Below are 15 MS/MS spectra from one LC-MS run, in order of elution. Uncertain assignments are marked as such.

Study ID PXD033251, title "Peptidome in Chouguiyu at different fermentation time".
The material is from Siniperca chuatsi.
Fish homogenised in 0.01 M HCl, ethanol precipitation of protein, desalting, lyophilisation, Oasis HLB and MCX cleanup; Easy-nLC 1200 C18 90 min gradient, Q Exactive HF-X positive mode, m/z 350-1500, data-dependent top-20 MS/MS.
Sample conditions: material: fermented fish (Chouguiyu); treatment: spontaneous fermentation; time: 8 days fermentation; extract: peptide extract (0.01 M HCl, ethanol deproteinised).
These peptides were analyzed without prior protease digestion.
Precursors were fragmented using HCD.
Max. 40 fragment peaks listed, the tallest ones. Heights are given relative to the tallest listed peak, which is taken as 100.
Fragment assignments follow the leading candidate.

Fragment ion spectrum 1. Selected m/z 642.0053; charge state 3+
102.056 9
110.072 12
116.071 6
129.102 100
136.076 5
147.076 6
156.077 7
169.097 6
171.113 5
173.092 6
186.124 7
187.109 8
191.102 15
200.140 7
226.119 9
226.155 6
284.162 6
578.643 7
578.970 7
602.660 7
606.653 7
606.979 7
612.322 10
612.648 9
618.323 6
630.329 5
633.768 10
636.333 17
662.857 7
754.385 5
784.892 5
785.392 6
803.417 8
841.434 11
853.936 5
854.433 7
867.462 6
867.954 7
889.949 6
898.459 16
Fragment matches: 191.102 y2 +TA, 854.433 y7, 662.857 y11^2, 784.892 y13^2 +ED, 841.434 y14^2 +I, 898.459 y15^2 +N, 867.462 b14^2, 173.092 y2-H2O, 889.949 y15-NH3^2, 226.119 b2-NH3, 636.333 p-NH3^3, 102.056 immonium E, 785.392 y13^2 13C
Rank 1: KNIEDKADRKKMFETA
How sure: fairly high, 90%
Modified residues: none | Protein: Troponin I (B9VJM2)

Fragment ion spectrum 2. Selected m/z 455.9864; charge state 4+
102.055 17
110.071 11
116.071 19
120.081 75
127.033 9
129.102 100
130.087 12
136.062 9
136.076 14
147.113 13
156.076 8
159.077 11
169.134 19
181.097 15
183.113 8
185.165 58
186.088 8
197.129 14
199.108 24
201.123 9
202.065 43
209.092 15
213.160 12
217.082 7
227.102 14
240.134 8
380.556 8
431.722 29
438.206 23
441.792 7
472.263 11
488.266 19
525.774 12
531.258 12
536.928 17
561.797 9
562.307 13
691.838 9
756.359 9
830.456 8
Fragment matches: 147.113 y1 +K, 525.774 y9^2, 691.838 y12^2 +GQF, 756.359 y13^2 +E, 536.928 y14^3 +P, 213.160 b2 +VI, 129.102 y1-H2O, 130.087 y1-NH3, 185.165 a2, 102.055 immonium E, 120.081 immonium F
Rank 1: VIPEGQFMDNKKASEK
How sure: fairly high, 90%
Modified residues: none

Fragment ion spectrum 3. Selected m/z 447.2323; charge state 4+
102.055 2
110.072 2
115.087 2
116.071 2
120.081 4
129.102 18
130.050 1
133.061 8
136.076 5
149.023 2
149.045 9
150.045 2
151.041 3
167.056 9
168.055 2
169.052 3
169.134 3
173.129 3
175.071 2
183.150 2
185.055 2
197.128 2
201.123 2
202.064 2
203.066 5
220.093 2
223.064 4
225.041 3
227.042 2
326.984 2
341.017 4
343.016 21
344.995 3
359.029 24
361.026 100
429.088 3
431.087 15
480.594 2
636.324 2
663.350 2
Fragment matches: 133.061 y1 +N, 220.093 y2 +S, 636.324 b11^2, 203.066 y2-NH3, 129.102 a2, 102.055 immonium E, 110.072 immonium H, 136.076 immonium Y
Rank 1: GVNHEKYDKSLPVVSN
How sure: low, 60%
Other contenders: something else, low, 40%

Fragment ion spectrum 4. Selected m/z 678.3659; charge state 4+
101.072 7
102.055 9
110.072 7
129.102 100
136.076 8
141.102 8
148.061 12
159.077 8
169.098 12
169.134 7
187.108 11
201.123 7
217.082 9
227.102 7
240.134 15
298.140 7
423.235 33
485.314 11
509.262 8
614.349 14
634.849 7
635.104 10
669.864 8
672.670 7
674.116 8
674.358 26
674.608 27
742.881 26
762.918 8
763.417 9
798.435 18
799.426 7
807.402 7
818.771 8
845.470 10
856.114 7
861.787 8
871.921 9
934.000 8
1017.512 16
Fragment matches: 148.061 y1 +E, 845.470 y6, 423.235 y6^2, 1017.512 y8 +GD, 509.262 y8^2, 742.881 y13^2, 807.402 y14^2 +E, 871.921 y15^2 +E, 818.771 y21^3, 240.134 b2-NH3, 674.116 p-NH3^4, 298.140 EPA internal, 101.072 immonium Q, 102.055 immonium E
Rank 1: KQVKKEVKEEPAEAVGDWRKNIE
How sure: fairly high, 90%
Modified residues: none | Protein: Troponin I (B9VJM2)

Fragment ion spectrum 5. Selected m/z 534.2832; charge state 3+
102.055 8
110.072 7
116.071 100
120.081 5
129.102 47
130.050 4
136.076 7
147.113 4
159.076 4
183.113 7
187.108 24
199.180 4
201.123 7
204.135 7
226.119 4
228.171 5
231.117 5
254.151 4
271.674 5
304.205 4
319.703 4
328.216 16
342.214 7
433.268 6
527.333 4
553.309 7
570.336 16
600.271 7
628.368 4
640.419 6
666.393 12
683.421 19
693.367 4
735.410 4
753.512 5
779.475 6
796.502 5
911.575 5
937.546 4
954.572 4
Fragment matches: 600.271 b5, 102.055 immonium E
Rank 1: QERADIAESQVNKL
How sure: low, 60%
Other contenders: something else, low, 40%

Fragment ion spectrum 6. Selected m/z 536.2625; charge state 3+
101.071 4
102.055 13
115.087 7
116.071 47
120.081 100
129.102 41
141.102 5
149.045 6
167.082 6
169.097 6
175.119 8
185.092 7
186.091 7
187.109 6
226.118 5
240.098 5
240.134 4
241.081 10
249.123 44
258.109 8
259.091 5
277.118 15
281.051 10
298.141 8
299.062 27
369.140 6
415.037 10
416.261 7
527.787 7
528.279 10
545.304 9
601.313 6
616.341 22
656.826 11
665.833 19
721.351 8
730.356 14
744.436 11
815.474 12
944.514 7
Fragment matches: 175.119 y1 +R, 416.261 y3 +LQ, 545.304 y4 +E, 616.341 y5 +A, 744.436 y6 +K, 815.474 y7 +A, 944.514 y8 +E, 601.313 y10^2 +EQ, 665.833 y11^2 +E, 730.356 y12^2 +E, 277.118 b2 +FE, 528.279 y4-NH3, 527.787 y9-H2O^2, 656.826 y11-H2O^2, 721.351 y12-H2O^2, 249.123 a2, 240.098 EQ-H2O internal, 241.081 EE-H2O internal, 258.109 EQ internal, 259.091 EE internal, 101.071 immonium Q, 102.055 immonium E, 120.081 immonium F
Rank 1: FEEEQEAKAELQR
How sure: high, 99%
Modified residues: none

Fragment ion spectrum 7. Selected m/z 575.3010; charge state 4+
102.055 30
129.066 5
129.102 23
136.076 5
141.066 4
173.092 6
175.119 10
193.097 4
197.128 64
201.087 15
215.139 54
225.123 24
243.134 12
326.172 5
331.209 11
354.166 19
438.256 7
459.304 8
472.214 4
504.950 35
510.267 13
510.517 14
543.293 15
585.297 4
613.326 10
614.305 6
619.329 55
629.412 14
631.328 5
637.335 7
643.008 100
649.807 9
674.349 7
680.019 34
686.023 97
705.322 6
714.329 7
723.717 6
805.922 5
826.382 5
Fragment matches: 175.119 y1 +R, 331.209 y3 +GV, 459.304 y4 +K, 629.412 y6 +AV, 438.256 y12^3, 504.950 y14^3 +AE, 543.293 y15^3 +D, 619.329 y17^3 +EV, 643.008 y18^3 +A, 686.023 y19^3 +E, 723.717 y20^3 +L, 243.134 b2 +EL, 805.922 y15-NH3^2, 225.123 b2-H2O, 354.166 b3-H2O, 826.382 b15-H2O^2, 102.055 a1, 215.139 a2, 129.066 GA internal, 173.092 EA-CO internal, 201.087 EA internal
Rank 1: ELEAEVDAEQRRGADAVKGVR
How sure: high, 99%
Modified residues: none

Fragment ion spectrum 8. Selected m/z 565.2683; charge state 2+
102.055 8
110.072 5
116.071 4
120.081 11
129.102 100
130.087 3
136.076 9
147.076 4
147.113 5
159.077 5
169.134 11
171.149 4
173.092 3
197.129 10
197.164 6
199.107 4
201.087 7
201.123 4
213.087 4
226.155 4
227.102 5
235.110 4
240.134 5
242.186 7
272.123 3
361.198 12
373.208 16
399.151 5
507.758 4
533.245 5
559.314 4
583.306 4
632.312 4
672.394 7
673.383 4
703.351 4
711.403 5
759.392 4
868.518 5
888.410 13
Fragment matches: 361.198 y2 +WR, 533.245 y4 +GD, 632.312 y5 +V, 703.351 y6 +A, 227.102 b2 +EP, 102.055 a1, 199.107 a2
Rank 1: EPAEAVGDWR
How sure: fairly high, 90%
Modified residues: none | Protein: Troponin I (B9VJM2)

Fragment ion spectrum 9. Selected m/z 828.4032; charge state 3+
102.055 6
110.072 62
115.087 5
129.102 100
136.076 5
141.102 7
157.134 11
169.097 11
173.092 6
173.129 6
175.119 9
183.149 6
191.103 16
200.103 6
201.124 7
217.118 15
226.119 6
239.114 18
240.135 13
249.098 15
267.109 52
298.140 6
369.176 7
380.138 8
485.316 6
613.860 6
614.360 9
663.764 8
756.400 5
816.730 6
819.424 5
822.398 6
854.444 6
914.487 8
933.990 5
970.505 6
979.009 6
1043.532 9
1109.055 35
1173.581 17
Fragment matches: 175.119 y1 +R, 914.487 y16^2, 979.009 y17^2 +E, 1043.532 y18^2 +E, 1109.055 y19^2 +M, 1173.581 y20^2 +E, 267.109 b2 +HE, 970.505 y17-NH3^2, 249.098 b2-H2O, 380.138 b3-H2O, 239.114 a2, 822.398 p-H2O^3, 200.103 AQ internal, 102.055 immonium E, 110.072 immonium H
Rank 1: HEMEEAQERADIAESQVNKLR
How sure: fairly high, 90%
Modified residues: none

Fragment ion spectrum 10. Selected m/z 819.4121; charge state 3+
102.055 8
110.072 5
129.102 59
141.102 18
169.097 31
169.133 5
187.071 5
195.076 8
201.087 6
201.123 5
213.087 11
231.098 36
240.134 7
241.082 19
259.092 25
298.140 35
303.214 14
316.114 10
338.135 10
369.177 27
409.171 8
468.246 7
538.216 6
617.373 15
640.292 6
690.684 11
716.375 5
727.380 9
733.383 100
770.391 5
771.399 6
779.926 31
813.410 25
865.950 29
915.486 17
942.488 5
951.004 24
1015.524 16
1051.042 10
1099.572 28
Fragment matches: 303.214 y2 +RK, 617.373 y5 +KAD, 779.926 y12^2, 865.950 y14^2 +GD, 915.486 y15^2 +V, 951.004 y16^2 +A, 1015.524 y17^2 +E, 1051.042 y18^2 +A, 1099.572 y19^2 +P, 733.383 y19^3, 259.092 b2 +EE, 129.102 y1-H2O, 942.488 y16-NH3^2, 241.082 b2-H2O, 338.135 b3-H2O, 409.171 b4-H2O, 538.216 b5-H2O, 102.055 a1, 231.098 a2, 813.410 p-H2O^3, 141.102 PA-CO internal, 169.097 PA internal, 187.071 AD internal, 201.087 AE internal, 298.140 EPA internal, 369.177 PAEA internal, 468.246 PAEAV internal
Rank 1: EEPAEAVGDWRKNIEDKADRK
How sure: fairly high, 90%
Modified residues: none | Protein: Troponin I (B9VJM2)

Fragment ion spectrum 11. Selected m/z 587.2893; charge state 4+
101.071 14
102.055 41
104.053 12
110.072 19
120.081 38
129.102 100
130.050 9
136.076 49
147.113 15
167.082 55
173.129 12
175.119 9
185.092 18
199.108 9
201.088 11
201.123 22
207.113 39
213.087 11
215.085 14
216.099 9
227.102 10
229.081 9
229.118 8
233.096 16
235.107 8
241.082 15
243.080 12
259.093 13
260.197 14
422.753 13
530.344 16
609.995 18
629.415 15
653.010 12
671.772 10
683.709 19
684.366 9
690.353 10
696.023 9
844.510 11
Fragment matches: 175.119 y1 +R, 530.344 y4 +NKL, 629.415 y5 +V, 844.510 y7 +SQ, 422.753 y7^2, 609.995 y16^3, 653.010 y17^3 +E, 696.023 y18^3 +E, 243.080 b2-H2O, 102.055 a1, 233.096 a2, 101.071 immonium Q, 104.053 immonium M
Rank 1: EMEEAQERADIAESQVNKLR
How sure: fairly high, 90%
Modified residues: none

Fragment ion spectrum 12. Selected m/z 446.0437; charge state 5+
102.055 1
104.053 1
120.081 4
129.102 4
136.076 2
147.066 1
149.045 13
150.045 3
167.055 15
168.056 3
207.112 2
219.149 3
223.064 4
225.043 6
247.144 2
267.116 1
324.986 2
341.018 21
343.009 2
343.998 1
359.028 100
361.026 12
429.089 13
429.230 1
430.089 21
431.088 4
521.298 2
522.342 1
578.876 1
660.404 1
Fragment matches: 522.342 y10^2, 578.876 y11^2 +L, 660.404 y12^2 +Y, 247.144 b2 +FV, 219.149 a2, 102.055 immonium E, 104.053 immonium M, 120.081 immonium F, 136.076 immonium Y
Rank 1: FVVDADEMYLKGKLVKKEGG
How sure: low, 60%
Other contenders: something else, low, 40%

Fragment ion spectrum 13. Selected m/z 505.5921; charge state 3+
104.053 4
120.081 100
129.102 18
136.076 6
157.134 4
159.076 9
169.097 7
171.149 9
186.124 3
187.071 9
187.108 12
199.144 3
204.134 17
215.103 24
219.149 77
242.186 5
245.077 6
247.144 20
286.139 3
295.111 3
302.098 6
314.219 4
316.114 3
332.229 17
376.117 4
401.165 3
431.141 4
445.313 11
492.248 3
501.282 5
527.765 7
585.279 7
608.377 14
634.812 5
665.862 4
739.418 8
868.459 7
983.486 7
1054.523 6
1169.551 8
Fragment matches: 204.134 y2 +GK, 332.229 y3 +K, 445.313 y4 +L, 608.377 y5 +Y, 739.418 y6 +M, 868.459 y7 +E, 983.486 y8 +D, 492.248 y8^2, 1054.523 y9 +A, 527.765 y9^2, 1169.551 y10 +D, 585.279 y10^2, 634.812 y11^2 +V, 247.144 b2 +FV, 129.102 y1-H2O, 186.124 y2-H2O, 187.108 y2-NH3, 314.219 y3-H2O, 219.149 a2, 159.076 DA-CO internal, 171.149 VV-CO internal, 187.071 DA internal, 199.144 VV internal, 215.103 VD internal, 242.186 LK internal, 245.077 DE internal, 286.139 VDA internal, 295.111 MY internal, 302.098 DAD internal, 316.114 ADE internal, 376.117 DEM internal, 401.165 VDAD internal, 431.141 DADE internal, 104.053 immonium M, 120.081 immonium F, 136.076 immonium Y
Rank 1: FVVDADEMYLKGK
How sure: high, 99%
Modified residues: none

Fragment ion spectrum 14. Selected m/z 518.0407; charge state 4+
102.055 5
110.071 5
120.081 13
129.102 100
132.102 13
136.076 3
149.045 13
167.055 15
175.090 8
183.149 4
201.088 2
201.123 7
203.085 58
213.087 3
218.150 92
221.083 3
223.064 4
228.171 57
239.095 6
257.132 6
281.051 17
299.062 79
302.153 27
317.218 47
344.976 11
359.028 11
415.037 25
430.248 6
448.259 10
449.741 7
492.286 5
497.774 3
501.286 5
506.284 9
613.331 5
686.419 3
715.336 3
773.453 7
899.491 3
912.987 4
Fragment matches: 132.102 y1 +L, 686.419 y6, 773.453 y7 +S, 449.741 b8^2, 506.284 b9^2 +L, 613.331 b11^2 +VD, 912.987 b17^2, 497.774 b9-NH3^2, 102.055 immonium E
Rank 1: GRKVAEQELVDASERVGLL
How sure: fairly high, 90%
Modified residues: none

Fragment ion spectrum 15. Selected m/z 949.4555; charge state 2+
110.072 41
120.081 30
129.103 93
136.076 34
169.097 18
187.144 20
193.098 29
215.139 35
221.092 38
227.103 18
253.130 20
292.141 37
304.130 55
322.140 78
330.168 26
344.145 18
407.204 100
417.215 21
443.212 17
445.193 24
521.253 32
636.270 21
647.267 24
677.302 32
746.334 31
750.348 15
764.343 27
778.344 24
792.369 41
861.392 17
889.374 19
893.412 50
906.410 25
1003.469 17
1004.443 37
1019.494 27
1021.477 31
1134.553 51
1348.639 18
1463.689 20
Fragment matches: 253.130 y2 +HP, 407.204 y4 +PG, 521.253 y5 +N, 636.270 y6 +D, 792.369 y8 +GV, 893.412 y9 +T, 1021.477 y10 +Q, 1134.553 y11 +I, 1348.639 y13 +DV, 1463.689 y14 +D, 221.092 b2 +GY, 322.140 b3 +T, 764.343 b7, 292.141 y3-H2O, 1003.469 y10-H2O, 1004.443 y10-NH3, 304.130 b3-H2O, 417.215 b4-H2O, 647.267 b6-H2O, 746.334 b7-H2O, 193.098 a2, 187.144 TL-CO internal, 215.139 TL internal, 330.168 TLD internal, 344.145 LDD internal, 443.212 LDDV internal, 445.193 TLDD internal, 110.072 immonium H, 136.076 immonium Y
Rank 1: GYTLDDVIQTGVDNPGHP
How sure: high, 99%
Modified residues: none | Protein: creatine kinase (C7ASM1)